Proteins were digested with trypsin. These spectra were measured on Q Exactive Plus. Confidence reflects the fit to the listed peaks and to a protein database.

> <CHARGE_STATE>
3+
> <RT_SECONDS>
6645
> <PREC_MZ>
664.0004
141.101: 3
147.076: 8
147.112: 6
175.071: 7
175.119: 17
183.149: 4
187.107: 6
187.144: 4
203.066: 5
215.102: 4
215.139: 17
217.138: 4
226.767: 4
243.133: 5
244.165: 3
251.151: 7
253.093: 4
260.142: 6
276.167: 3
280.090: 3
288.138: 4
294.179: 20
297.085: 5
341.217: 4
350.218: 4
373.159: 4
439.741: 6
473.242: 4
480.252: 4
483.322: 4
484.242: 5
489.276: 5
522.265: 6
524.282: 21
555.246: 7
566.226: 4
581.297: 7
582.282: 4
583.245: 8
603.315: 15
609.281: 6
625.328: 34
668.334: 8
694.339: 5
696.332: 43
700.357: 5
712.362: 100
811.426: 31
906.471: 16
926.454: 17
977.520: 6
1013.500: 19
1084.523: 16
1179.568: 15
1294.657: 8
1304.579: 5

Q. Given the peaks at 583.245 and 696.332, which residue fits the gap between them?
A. gap=113.087; residue=leucine or isoleucine (L/I); residue mass=113.084

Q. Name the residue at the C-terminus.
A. R, arginine.

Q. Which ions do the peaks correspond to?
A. 175.119 -> y1, 276.167 -> y2, 524.282 -> y4, 625.328 -> y5, 712.362 -> y6, 811.426 -> y7, 926.454 -> y8, 1013.500 -> y9, 1084.523 -> y10, 1294.657 -> y12, 175.071 -> b2, 583.245 -> b6, 696.332 -> b7, 906.471 -> b9, 977.520 -> b10, 1179.568 -> b12, 694.339 -> y6-H2O, 480.252 -> b10-H2O²⁺, 147.076 -> a2, 668.334 -> a7, 187.107 -> int VS, 203.066 -> int SD, 215.102 -> int DV, 251.151 -> int HL, 350.218 -> int VHL, 484.242 -> int PIASD

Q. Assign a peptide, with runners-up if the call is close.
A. SSGDVHLPIASDVSTFTTR, probability 99%

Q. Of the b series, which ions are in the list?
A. b2, b6, b7, b9, b10 and b12.

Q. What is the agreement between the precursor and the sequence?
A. The error is -0.5 ppm, given a calculated m/z of 664.0007.

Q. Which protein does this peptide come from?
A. Phosphatidylinositol-binding clathrin assembly protein (Picalm, Q7M6Y3), residues 443 to 461.